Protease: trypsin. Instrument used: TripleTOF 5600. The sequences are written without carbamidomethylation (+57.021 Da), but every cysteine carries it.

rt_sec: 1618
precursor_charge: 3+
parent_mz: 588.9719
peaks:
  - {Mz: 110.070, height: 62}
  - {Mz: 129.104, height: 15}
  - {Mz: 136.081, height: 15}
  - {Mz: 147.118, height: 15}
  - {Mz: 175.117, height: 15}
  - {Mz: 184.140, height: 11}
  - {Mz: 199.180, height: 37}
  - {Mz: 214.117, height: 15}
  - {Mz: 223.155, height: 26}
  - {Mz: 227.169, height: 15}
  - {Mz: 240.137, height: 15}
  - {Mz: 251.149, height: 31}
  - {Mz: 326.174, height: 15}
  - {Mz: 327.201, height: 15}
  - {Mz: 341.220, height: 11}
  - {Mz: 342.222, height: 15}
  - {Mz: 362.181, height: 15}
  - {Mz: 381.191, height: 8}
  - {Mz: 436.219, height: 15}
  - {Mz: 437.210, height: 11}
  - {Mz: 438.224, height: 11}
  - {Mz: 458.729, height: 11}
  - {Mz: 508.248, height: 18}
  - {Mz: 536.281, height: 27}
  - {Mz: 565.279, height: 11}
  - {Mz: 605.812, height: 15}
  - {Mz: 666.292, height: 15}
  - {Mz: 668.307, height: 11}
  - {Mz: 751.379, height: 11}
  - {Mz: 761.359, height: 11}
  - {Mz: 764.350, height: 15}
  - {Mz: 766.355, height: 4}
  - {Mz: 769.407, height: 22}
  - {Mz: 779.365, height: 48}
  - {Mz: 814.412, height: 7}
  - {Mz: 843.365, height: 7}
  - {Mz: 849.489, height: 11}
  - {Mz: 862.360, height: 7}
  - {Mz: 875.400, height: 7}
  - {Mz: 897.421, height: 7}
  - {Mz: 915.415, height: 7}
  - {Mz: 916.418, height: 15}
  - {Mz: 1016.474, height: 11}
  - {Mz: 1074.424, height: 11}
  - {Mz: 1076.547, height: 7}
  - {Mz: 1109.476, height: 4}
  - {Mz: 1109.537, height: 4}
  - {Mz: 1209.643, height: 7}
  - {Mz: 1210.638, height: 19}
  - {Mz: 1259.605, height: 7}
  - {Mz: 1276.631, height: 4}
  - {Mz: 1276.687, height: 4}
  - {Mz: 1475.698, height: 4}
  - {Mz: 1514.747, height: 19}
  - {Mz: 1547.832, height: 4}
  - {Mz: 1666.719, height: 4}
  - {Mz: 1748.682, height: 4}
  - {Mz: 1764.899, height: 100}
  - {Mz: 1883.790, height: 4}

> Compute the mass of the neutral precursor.
1763.894 Da, found by subtracting 1.00728 from the m/z and multiplying the difference by 3.

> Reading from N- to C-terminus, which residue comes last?
Lysine (K)

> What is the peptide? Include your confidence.
HLEGVQDHVNFTLQK
Certainty: almost certain

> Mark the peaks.
Imm-H	110.070
a2	223.155
b2	251.149
b3-H2O	362.181
b4	437.210
b9++	508.248
b5	536.281
b10++	565.279
b7-H2O	761.359
b7	779.365
y14++	814.412
y7	849.489
b8	916.418
b11-NH3	1259.605
b11	1276.631
y13	1514.747
precursor	1764.899

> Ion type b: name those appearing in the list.
b2, b4, b5, b7, b8, b9, b10 and b11.